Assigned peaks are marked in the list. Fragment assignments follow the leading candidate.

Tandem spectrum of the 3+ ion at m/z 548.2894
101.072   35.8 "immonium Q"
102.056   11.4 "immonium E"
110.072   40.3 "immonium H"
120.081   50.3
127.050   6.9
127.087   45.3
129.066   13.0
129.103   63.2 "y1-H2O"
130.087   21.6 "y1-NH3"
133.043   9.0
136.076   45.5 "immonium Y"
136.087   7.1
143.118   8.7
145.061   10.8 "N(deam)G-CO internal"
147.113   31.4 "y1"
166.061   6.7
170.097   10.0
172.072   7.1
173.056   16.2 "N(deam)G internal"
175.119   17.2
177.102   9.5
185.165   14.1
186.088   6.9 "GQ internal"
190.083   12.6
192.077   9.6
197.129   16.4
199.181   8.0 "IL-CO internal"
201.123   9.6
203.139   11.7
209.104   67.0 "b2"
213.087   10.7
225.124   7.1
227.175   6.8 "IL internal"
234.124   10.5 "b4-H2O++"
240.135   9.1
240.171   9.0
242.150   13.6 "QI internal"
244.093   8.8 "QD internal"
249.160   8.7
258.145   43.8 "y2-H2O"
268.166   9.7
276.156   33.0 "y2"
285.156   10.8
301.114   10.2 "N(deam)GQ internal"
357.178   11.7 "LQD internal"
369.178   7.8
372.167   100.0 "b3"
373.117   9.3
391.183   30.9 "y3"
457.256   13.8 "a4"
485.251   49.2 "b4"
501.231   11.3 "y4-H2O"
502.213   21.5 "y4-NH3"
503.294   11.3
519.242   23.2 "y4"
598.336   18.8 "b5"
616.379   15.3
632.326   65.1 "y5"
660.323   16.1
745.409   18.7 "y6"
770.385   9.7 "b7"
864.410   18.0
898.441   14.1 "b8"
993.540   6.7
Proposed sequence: AHYILN(deam)GQILQDEK [high]
Modifications: deamidation on N6; Formula: C73H115N19O24; Theoretical neutral mass: 1641.8362 Da; Mass error: +6.2 ppm; Explained intensity: 68%; Cleavages seen: 11 of 13; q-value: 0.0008; Observed mass: 1641.846 Da; Residues whose order the peaks leave open: A1-H2, N6-G7

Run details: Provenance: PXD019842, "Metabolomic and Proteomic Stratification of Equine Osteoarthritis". Sample from Equus caballus. Sample details: material: synovial fluid; extract: ProteoMiner depleted. The proteins underwent trypsin digestion. Run on Q Exactive.